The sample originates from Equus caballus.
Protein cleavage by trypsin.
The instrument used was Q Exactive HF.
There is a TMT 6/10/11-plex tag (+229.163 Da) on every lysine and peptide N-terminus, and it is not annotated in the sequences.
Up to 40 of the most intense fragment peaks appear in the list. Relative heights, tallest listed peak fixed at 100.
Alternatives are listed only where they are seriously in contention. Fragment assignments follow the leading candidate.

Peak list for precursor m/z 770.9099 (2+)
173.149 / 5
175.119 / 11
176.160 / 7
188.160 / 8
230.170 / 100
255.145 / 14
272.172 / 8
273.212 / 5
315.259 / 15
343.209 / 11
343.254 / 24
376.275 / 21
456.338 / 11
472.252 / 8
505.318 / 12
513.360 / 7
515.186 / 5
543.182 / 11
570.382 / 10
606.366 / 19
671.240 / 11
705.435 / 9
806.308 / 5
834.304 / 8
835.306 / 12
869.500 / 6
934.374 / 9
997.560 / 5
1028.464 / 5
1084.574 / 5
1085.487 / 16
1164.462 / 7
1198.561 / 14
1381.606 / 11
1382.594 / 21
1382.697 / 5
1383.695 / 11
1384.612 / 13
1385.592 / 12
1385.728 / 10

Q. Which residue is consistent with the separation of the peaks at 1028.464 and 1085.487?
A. Measured gap 57.023 versus residue mass 57.021: a match to glycine (G).

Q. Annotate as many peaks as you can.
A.
y1	175.119
y2	272.172
y3	343.209
y4	472.252
y10	1028.464
y11	1085.487
y12	1198.561
b1	343.254
b2	456.338
b3	513.360
b4	570.382
y2-17	255.145
a1	315.259
tag ion	230.170

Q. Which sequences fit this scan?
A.
1) LLGGPGSEEEAPR: 99%

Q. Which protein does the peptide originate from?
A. (3R)-3-hydroxyacyl-CoA dehydrogenase (HSD17B8, F6ZN64), residues 52 to 64 (other genes whose proteins hold it: 1).

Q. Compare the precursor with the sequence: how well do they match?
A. Error in ppm: -2.8 (calculated m/z 770.9121).